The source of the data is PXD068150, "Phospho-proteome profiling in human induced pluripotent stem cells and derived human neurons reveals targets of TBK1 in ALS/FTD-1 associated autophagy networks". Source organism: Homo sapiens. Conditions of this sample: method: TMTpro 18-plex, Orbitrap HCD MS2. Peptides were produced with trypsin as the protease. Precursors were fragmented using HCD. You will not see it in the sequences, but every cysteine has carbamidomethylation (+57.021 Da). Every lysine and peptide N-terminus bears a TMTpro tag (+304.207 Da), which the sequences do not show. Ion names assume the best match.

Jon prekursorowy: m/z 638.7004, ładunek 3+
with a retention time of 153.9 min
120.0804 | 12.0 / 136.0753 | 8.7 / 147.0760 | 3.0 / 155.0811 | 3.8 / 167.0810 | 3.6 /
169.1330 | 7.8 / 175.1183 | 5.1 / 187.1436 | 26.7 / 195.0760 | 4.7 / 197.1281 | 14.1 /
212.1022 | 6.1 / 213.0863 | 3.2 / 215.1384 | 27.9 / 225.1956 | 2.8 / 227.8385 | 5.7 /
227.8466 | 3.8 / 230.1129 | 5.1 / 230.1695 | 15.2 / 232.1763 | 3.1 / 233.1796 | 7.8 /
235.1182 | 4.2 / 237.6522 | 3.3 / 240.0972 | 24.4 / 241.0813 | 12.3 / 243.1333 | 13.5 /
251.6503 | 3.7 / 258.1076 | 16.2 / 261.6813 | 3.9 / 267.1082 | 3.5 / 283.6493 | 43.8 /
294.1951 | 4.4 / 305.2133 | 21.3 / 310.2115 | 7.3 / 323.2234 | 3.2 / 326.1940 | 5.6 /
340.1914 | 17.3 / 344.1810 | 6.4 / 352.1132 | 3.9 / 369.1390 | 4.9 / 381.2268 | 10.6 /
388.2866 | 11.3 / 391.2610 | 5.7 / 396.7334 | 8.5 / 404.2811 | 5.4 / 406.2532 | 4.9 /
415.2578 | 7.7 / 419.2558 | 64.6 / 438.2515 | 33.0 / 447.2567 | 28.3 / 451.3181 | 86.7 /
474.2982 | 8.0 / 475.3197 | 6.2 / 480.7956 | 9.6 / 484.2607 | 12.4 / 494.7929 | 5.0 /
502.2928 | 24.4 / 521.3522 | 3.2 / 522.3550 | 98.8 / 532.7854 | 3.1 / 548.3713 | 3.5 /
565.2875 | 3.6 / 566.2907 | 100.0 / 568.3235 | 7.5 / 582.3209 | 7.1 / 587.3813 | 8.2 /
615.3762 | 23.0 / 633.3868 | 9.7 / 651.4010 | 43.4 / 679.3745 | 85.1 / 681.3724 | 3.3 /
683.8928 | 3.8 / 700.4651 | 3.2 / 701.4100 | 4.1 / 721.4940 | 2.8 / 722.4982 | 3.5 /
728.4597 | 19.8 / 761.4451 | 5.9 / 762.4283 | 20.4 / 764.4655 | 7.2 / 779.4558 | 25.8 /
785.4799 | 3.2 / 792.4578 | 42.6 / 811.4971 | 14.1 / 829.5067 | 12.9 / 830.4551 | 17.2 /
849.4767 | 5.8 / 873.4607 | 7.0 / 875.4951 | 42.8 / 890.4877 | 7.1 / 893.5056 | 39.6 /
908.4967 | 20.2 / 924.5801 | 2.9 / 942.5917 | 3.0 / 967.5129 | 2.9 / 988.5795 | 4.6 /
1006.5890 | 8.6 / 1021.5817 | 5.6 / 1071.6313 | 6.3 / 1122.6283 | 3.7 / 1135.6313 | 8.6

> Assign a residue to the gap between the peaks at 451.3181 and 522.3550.
The peaks are 71.0369 apart, matching alanine (A) with residue mass 71.0371.

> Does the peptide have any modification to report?
Yes, modified as follows: oxidation on M2.

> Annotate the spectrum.
451.3181 (y_1 +K), 522.3550 (y_2 +A), 261.6813 (y_2^2), 651.4010 (y_3 +E), 779.4558 (y_4 +Q), 908.4967 (y_5 +E), 1021.5817 (y_6 +L), 1122.6283 (y_7 +T), 419.2558 (b_1 +N), 566.2907 (b_2 +M[+15.9949]), 679.3745 (b_3 +L), 792.4578 (b_4 +L), 893.5056 (b_5 +T), 1006.5890 (b_6 +L), 1135.6313 (b_7 +E), 633.3868 (y_3-H2O), 761.4451 (y_4-H2O), 762.4283 (y_4-NH3), 381.2268 (y_4-H2O^2), 890.4877 (y_5-H2O), 502.2928 (y_6-H2O^2), 615.3762 (b_3-CH4SO), 728.4597 (b_4-CH4SO), 829.5067 (b_5-CH4SO), 875.4951 (b_5-H2O), 942.5917 (b_6-CH4SO), 988.5795 (b_6-H2O), 1071.6313 (b_7-CH4SO), 391.2610 (a_1), 764.4655 (a_4), 187.1436 (internal LT-CO), 197.1281 (internal LT-H2O), 215.1384 (internal LT), 230.1129 (internal EQ-CO), 240.0972 (internal EQ-H2O), 243.1333 (internal LE), 258.1076 (internal EQ), 344.1810 (internal TLE), 305.2133 (intact tag)

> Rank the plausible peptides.
- NM[+15.9949]LLTLEQEAK 99%

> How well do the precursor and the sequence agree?
The error is +0.2 ppm relative to the theoretical m/z of 638.7002.

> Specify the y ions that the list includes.
y1, y2, y3, y4, y5, y6 and y7.